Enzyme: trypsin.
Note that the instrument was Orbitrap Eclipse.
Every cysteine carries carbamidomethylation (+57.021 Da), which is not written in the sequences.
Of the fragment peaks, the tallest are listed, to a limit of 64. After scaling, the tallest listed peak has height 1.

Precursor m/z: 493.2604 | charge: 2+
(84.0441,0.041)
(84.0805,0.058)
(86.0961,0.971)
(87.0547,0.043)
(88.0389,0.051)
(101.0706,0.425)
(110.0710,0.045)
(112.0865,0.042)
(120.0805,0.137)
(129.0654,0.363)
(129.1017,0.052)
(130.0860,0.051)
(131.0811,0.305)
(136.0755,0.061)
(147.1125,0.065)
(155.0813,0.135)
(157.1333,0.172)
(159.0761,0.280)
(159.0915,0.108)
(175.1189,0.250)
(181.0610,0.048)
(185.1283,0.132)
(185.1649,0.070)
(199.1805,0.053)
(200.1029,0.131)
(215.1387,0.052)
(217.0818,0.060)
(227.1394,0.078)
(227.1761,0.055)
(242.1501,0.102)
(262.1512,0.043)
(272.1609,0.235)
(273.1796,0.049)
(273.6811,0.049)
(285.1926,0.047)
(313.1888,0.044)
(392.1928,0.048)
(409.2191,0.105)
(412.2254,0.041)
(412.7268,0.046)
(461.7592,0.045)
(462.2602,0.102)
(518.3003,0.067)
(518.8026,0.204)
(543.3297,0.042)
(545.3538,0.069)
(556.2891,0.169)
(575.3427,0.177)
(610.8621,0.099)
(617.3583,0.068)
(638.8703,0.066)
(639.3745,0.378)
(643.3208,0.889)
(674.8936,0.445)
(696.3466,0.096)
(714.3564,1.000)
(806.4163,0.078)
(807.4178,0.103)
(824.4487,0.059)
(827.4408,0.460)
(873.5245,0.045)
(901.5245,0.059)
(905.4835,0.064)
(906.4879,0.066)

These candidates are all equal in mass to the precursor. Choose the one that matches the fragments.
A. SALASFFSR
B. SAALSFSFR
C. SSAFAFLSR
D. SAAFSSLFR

The answer is A. b and y ions that find a matching peak: 9 for A, 6 for B, 2 for C and 3 for D.

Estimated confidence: almost certain, 99%
Explained peaks: 86.0961 imm L/I, 112.0865 imm R-NH3, 120.0805 imm F, 131.0811 a2, 157.1333 internal AL-CO, 159.0761 b2, 175.1189 y1, 185.1283 internal AL, 262.1512 y2, 272.1609 b3, 392.1928 y3-NH3, 409.2191 y3, 556.2891 y4, 643.3208 y5, 696.3466 y6-H2O, 714.3564 y6, 827.4408 y7